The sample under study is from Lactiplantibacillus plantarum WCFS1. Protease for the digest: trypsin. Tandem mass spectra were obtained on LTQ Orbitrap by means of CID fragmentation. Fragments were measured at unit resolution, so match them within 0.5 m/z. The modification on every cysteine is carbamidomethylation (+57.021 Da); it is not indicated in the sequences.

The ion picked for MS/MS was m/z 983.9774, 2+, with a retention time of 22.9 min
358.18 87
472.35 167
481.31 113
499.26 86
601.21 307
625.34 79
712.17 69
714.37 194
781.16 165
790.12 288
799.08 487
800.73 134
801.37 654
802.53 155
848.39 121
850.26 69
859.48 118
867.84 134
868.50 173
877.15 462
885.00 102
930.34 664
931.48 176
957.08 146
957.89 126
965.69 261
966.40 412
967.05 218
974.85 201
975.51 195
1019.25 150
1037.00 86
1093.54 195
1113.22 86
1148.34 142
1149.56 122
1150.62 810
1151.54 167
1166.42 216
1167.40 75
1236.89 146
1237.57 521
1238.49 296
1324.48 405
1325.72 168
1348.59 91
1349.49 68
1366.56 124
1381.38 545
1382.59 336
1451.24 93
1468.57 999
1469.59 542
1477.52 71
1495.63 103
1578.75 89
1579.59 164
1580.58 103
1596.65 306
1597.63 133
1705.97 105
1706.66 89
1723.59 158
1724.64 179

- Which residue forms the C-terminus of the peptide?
  Lysine (K)

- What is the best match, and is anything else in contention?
  TLGVQSGSSGYESLENNPK
Confidence: 0.99
Alternative assignments: none found

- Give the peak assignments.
  1468.57  y14
1150.62  y10
930.34  y8
801.37  y7
1381.38  y13
1469.59  y14 isotope
1237.57  y11
799.08  y15^2+
877.15  y17^2+
1324.48  y12
601.21  y5
1596.65  y15
1238.49  y11 isotope
1166.42  b12
974.85  prec-H2O^2+
1093.54  y9
714.37  y6
1724.64  b17 isotope
931.48  y8 isotope
472.35  y4
1151.54  y10 isotope
1579.59  y15-NH3
1723.59  b17
802.53  y7 isotope
1148.34  b12-H2O
1597.63  y15 isotope
1366.56  b14
848.39  y16^2+
481.31  b5-H2O
1580.58  y15-NH3 isotope
1495.63  b15
1348.59  b14-H2O
1706.66  b17-NH3
358.18  y3
499.26  b5
625.34  b7-H2O
1167.40  b12 isotope
1477.52  b15-H2O
712.17  b8-H2O

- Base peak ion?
  It is y14 at m/z 1468.57: the last 14 residues (SGSSGYESLENNPK), charge 1+.

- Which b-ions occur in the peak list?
  b5, b12, b14, b15 and b17.

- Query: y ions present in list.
  y3, y4, y5, y6, y7, y8, y9, y10, y11, y12, y13, y14, y15, y16 and y17.

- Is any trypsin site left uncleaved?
  None present.